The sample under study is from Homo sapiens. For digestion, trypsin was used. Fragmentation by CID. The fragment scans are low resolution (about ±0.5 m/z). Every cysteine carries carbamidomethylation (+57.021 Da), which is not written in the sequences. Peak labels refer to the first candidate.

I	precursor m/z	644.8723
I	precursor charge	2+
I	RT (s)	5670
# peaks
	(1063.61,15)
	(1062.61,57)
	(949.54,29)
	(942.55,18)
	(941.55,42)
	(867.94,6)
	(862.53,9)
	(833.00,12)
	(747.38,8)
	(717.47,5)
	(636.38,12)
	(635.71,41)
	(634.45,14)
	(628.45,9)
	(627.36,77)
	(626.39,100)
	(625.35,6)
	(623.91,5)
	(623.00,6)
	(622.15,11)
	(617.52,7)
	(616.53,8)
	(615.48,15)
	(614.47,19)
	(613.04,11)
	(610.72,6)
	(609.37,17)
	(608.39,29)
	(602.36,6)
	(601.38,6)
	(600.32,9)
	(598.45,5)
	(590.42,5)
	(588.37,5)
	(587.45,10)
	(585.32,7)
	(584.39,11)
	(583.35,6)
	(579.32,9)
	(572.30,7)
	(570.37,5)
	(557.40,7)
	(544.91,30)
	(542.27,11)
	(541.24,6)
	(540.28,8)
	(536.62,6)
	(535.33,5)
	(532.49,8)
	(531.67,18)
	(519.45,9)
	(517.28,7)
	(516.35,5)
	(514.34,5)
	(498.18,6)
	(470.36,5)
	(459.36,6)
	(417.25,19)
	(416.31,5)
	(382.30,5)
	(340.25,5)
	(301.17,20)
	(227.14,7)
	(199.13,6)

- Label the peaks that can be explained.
  y5 at 519.45 | y6 +D at 634.45 | y7 +I at 747.38 | y8 +D at 862.53 | y9 +S at 949.54 | y10 +I at 1062.61 | b2 +II at 227.14 | b3 +I at 340.25 | b5 +SD at 542.27 | a2 at 199.13 | a5 at 514.34 | precursor-H2O^2 at 635.71 | y10+i at 1063.61

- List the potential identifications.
  IIISDIDGTITK, high

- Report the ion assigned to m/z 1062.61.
  m/z: 1062.61 | Ion: y10 | Description: the last 10 residues (ISDIDGTITK), charge 1+